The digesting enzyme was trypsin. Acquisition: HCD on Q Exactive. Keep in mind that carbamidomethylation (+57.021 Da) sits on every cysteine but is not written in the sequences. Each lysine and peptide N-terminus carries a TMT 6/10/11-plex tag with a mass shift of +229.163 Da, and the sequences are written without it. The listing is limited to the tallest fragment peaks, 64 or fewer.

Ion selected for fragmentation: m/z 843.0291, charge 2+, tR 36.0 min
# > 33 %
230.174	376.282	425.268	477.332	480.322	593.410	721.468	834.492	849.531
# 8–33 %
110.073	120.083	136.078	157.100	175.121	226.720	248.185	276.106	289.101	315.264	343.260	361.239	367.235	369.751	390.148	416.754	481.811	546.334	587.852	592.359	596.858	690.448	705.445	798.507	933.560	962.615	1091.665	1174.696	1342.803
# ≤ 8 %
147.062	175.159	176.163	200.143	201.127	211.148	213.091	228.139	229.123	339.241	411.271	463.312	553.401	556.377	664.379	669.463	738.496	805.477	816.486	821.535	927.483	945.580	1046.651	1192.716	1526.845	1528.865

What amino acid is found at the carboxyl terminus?
K, lysine.

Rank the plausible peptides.
LPIVVEDGGISK (firm, 99%)

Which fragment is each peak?
tag ion: 230.174
a1: 315.264
b1: 343.260
y1: 376.282
y2: 463.312
b3: 553.401
y5: 690.448
y6: 805.477
y11: 1342.803

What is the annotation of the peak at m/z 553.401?
The m/z 553.401 peak is b3, meaning the first 3 residues (LPI), charge 1+.